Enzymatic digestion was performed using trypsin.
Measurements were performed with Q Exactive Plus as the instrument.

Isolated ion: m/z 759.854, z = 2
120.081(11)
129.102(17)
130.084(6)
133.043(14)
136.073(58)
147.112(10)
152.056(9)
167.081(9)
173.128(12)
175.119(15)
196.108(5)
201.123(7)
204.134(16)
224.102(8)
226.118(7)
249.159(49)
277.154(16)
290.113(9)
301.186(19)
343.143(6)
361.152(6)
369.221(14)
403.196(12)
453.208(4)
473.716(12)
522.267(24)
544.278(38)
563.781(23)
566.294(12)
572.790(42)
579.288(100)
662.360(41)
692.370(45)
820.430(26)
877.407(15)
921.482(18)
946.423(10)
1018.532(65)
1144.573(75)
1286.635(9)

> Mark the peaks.
175.119: y1; 522.267: y4; 579.288: y5; 692.370: y6; 820.430: y7; 921.482: y8; 1018.532: y9; 277.154: b2; 544.278: y10-H3PO4 2+; 1144.573: y11-H3PO4; 572.790: y11-H3PO4 2+; 403.196: b4-H3PO4; 249.159: a2; 136.073: Y immonium

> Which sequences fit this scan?
LYGS(+79.97)PTQIGPSYR
Certainty: 99%

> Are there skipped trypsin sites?
No site was missed.

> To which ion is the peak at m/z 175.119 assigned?
m/z 175.119 is due to y1, that is, the last residue (R), charge 1+.

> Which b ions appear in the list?
b2.